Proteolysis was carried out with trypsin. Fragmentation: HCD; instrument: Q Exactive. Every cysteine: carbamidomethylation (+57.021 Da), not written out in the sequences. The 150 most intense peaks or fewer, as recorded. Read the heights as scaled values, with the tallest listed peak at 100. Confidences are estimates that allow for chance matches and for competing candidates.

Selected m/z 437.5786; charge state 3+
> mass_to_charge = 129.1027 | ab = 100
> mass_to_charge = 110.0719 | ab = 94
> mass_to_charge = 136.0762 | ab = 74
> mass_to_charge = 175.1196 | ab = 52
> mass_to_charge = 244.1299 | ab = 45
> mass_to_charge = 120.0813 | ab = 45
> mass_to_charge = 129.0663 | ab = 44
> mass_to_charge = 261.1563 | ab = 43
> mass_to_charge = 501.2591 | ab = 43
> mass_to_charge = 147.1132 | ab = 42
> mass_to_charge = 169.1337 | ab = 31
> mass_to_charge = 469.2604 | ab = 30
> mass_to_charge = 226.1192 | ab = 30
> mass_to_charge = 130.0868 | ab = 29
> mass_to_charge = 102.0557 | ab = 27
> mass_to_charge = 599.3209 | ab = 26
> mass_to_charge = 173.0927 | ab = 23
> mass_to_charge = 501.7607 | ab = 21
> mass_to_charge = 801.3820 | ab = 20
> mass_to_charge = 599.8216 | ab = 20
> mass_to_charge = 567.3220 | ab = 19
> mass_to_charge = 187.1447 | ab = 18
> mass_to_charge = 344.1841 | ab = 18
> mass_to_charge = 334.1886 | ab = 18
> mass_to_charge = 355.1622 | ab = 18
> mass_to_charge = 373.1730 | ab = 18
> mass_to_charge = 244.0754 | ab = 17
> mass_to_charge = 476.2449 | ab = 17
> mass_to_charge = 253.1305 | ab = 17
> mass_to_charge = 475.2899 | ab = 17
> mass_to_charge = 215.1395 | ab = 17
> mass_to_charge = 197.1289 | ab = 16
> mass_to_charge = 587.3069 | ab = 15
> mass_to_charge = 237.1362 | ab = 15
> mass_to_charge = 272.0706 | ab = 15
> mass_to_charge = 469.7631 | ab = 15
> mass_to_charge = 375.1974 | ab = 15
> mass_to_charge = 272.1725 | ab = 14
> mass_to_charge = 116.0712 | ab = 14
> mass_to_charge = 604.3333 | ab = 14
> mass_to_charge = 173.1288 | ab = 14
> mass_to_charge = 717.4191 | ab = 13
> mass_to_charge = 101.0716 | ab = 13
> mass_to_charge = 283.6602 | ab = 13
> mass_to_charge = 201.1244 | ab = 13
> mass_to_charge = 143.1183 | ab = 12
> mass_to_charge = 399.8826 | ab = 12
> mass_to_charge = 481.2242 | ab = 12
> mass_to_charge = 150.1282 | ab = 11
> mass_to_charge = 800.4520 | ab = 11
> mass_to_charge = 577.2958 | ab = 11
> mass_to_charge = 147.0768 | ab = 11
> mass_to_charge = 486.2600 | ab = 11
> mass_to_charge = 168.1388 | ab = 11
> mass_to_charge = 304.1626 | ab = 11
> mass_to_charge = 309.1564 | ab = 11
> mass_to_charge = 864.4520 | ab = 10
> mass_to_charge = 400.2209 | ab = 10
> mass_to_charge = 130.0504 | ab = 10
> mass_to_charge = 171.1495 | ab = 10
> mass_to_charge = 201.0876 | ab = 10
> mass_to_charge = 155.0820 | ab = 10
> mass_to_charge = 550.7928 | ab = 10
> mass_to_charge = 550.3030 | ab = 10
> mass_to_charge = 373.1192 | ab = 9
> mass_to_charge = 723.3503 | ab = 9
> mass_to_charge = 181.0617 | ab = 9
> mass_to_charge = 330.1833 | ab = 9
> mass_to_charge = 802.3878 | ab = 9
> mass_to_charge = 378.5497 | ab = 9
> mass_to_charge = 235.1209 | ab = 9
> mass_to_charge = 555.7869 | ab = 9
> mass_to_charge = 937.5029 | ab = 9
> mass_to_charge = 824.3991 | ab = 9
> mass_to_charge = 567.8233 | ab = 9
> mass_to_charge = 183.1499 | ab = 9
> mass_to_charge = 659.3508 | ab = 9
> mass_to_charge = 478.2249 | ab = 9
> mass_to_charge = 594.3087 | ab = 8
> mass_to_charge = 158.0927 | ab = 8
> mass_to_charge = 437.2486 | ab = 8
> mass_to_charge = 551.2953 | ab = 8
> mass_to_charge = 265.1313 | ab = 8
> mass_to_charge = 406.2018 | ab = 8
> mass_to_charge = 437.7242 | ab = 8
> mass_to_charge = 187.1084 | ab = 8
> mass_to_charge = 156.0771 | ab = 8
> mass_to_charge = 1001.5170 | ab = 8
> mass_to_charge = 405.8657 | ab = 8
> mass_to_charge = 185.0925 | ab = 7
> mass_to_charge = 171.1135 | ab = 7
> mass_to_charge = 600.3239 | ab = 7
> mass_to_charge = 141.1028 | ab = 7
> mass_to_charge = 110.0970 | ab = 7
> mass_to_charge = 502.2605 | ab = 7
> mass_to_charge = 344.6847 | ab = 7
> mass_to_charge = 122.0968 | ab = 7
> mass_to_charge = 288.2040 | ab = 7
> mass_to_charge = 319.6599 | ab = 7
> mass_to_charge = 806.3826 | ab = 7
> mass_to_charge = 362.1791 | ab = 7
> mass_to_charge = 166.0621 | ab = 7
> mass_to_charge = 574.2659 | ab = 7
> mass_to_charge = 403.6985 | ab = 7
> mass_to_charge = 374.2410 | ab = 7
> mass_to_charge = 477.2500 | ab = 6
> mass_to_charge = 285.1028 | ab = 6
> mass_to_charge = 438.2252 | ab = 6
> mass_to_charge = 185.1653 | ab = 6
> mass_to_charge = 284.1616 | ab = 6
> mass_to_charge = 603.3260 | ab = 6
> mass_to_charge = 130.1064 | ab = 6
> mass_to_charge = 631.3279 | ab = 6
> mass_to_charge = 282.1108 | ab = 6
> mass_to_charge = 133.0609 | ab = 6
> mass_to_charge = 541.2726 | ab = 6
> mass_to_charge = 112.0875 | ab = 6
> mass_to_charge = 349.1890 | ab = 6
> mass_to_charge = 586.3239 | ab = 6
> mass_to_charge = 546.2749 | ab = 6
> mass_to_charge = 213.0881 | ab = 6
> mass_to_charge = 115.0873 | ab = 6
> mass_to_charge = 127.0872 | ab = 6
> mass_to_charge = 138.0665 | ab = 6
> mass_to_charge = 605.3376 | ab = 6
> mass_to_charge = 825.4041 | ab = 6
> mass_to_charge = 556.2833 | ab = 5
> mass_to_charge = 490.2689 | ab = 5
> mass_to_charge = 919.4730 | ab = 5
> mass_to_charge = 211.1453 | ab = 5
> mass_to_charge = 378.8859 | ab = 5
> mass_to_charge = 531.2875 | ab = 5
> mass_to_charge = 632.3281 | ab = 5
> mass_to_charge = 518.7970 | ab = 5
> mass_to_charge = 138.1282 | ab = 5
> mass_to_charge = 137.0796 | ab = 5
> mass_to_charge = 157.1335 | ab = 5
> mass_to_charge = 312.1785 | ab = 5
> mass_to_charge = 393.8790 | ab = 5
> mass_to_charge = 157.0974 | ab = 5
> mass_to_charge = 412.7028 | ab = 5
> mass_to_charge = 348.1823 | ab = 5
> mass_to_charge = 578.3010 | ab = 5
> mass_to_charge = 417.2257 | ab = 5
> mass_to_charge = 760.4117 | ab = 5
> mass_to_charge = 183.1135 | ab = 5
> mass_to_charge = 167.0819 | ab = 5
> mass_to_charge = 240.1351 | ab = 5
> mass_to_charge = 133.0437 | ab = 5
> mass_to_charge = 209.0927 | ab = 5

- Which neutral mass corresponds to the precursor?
  A neutral mass of 1309.714 Da follows from (m/z − 1.00728) × 3.

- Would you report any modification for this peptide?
  Yes, the following: oxidation on M5.

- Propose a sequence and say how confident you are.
  IPVHM[+15.9949]IETINK, 0.99

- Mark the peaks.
  102.0557 [imm(E)]; 110.0719 [imm(H)]; 129.1027 [y_1-H2O]; 130.0868 [y_1-NH3]; 130.1064 [y_1-H2O M+1]; 147.1132 [y_1]; 183.1499 [a_2]; 211.1453 [b_2]; 244.1299 [y_2-NH3]; 261.1563 [y_2]; 334.1886 [internal PVH]; 344.1841 [internal IET]; 374.2410 [y_3]; 399.8826 [y_10 3+]; 400.2209 [y_10 3+ M+1]; 469.2604 [y_8-CH4SO 2+]; 469.7631 [y_8-CH4SO 2+ M+1]; 475.2899 [y_4]; 481.2242 [internal PVHM[+15.9949]]; 501.2591 [y_8 2+]; 501.7607 [y_8 2+ M+1]; 502.2605 [y_8 2+ M+2]; 518.7970 [y_9-CH4SO 2+]; 550.7928 [y_9 2+]; 551.2953 [y_9 2+ M+1]; 567.3220 [y_10-CH4SO 2+]; 567.8233 [y_10-CH4SO 2+ M+1]; 586.3239 [y_5-H2O]; 587.3069 [y_5-NH3]; 594.3087 [b_5]; 599.3209 [y_10 2+]; 599.8216 [y_10 2+ M+1]; 600.3239 [y_10 2+ M+2]; 604.3333 [y_5]; 605.3376 [y_5 M+1]; 717.4191 [y_6]; 723.3503 [internal PVHM[+15.9949]IE]; 800.4520 [y_7-CH4SO]; 864.4520 [y_7]; 919.4730 [b_8-H2O]; 1001.5170 [y_8]